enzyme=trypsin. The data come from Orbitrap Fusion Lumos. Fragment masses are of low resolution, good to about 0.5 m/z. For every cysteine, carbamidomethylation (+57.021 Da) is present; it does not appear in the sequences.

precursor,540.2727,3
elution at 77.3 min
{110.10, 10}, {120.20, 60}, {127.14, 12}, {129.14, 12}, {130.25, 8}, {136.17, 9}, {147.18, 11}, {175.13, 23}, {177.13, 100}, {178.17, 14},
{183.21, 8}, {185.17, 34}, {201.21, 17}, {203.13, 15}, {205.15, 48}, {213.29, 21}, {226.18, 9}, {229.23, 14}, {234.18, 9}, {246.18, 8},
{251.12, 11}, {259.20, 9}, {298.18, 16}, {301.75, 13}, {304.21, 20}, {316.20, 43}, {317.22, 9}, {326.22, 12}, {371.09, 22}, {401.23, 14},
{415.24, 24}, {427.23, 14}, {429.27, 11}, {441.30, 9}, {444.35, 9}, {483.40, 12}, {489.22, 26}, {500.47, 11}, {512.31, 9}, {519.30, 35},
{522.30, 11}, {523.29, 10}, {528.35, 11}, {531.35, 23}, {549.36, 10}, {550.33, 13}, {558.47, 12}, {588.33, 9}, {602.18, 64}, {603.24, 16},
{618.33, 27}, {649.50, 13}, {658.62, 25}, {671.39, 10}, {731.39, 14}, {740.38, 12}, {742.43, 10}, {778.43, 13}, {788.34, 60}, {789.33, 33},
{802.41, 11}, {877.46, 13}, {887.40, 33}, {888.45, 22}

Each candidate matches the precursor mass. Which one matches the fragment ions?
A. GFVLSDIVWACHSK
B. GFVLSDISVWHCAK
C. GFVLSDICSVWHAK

A fits best.

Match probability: 0.99
Annotation:
mz,ion
177.13,a2
602.18,y5
788.34,y6
120.20,imm(F)
205.15,b2
789.33,y6 isotope
887.40,y7
658.62,y11++
531.35,y4
371.09,y3
888.45,y7 isotope
304.21,b3
603.24,y5 isotope
129.14,y1-H2O
558.47,y9++
147.18,y1
110.10,imm(H)
444.35,y7++
234.18,y2